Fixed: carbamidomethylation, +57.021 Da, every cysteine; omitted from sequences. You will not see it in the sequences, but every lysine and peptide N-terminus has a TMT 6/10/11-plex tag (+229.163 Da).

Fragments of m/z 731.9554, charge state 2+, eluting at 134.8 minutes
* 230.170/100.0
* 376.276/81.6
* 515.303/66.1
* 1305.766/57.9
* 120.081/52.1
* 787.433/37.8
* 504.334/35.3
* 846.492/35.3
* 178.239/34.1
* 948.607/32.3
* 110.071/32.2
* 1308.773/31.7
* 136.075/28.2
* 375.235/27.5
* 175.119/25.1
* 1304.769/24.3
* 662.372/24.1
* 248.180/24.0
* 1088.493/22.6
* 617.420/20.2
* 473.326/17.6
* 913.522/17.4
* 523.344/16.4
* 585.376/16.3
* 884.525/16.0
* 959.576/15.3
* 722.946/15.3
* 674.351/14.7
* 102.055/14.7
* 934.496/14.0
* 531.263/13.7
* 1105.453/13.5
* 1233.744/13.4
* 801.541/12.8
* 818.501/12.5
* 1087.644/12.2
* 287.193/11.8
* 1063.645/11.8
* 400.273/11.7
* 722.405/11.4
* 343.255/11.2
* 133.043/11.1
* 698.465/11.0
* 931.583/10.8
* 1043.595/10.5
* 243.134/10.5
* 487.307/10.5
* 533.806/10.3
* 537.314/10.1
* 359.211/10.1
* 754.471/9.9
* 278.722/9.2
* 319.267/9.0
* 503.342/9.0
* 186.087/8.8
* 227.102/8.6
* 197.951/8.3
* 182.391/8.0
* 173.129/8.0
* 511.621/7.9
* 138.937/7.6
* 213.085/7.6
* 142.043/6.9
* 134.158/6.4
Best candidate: GLDFALLQK (99%)
Molecular formula: C63[13C]8H117N13[15N]2O17; Theoretical neutral mass: 1461.8961 Da; Precursor mass error: +0.1 ppm; Explained intensity: 44%; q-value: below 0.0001; Protein: IK cytokine (IK, A0ABI8AAY7); Measured neutral mass: 1461.896 Da
Peak annotations: [(230.170, "intact tag"), (376.276, "y1"), (515.303, "b3"), (120.081, "imm F"), (504.334, "y2"), (846.492, "b6"), (948.607, "y6"), (662.372, "b4"), (617.420, "y3"), (959.576, "b7"), (722.946, "precursor-H2O++"), (801.541, "y5"), (818.501, "a6"), (1087.644, "b8"), (287.193, "b1"), (1063.645, "y7"), (400.273, "b2"), (931.583, "y6-NH3"), (487.307, "a3")]

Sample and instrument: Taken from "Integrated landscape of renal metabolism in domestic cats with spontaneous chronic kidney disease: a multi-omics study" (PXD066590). The sample comes from Felis catus. Enzyme used for proteolysis: trypsin. These spectra were measured on Orbitrap Fusion Lumos.